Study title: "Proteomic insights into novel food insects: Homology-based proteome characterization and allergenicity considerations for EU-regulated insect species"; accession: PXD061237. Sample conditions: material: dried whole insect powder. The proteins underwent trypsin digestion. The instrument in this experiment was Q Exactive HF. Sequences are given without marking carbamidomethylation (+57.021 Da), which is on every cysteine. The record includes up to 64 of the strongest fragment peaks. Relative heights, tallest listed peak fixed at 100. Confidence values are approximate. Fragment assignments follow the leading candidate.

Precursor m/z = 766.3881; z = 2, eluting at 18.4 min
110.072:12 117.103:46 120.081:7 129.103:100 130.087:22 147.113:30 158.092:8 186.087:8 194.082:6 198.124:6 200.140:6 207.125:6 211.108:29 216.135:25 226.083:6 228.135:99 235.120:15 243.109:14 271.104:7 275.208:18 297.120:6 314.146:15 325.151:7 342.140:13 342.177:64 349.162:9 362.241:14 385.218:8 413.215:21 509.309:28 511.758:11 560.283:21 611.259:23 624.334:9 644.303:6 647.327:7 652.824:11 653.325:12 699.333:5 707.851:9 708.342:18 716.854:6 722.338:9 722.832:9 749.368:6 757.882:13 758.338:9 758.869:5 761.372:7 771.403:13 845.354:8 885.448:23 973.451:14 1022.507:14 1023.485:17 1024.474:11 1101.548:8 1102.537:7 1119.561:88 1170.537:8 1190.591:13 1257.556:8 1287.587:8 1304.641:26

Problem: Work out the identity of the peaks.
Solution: {"y1": 147.113, "y2": 275.208, "y3": 362.241, "y4": 509.309, "y5": 624.334, "y6": 771.403, "y7": 885.448, "y8": 1022.507, "y8^2": 511.758, "y9": 1119.561, "y9^2": 560.283, "y10": 1190.591, "y11": 1304.641, "y11^2": 652.824, "y12^2": 716.854, "b2": 228.135, "b3": 342.177, "b4": 413.215, "b6": 647.327, "b7": 761.372, "b10": 1170.537, "b11": 1257.556, "y1-18": 129.103, "y1-17": 130.087, "y9-18": 1101.548, "y9-17": 1102.537, "y12-18^2": 707.851, "y12-17^2": 708.342, "b2-17": 211.108, "b3-17": 325.151, "a2": 200.140, "a4": 385.218, "prec-17^2": 757.882, "int(NA-28)": 158.092, "int(NA)": 186.087, "int(SK-18)": 198.124, "int(PH-28)": 207.125, "int(SK)": 216.135, "int(PH)": 235.120, "int(QN)": 243.109, "int(QNA)": 314.146, "int(PHN)": 349.162, "int(PHNFD)": 611.259, "immonium H": 110.072, "immonium F": 120.081, "y11^2+i": 653.325}

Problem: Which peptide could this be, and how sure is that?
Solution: VQNAPHNFDFSKK
Match confidence: high